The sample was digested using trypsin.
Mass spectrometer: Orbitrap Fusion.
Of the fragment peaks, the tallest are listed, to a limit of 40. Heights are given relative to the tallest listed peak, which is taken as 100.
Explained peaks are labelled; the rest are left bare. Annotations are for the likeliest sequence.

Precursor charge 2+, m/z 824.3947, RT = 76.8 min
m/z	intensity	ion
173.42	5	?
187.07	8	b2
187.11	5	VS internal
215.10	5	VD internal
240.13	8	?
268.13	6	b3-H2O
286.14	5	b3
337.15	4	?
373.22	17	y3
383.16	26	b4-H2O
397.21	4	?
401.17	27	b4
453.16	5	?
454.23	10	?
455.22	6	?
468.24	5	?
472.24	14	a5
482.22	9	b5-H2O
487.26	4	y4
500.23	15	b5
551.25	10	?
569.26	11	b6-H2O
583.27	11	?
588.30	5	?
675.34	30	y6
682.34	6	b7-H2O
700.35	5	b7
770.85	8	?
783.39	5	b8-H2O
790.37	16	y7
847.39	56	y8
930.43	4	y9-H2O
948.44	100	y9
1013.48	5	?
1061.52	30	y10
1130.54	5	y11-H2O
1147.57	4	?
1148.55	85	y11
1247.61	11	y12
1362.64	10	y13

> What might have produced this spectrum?
EGVDVSITGN(+0.98)STNPTR - 99%

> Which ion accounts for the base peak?
That peak, m/z 948.44, is y9: the last 9 residues (TGNSTNPTR), charge 1+.

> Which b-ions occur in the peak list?
b2, b3, b4, b5 and b7.

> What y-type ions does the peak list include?
y3, y4, y6, y7, y8, y9, y10, y11, y12 and y13.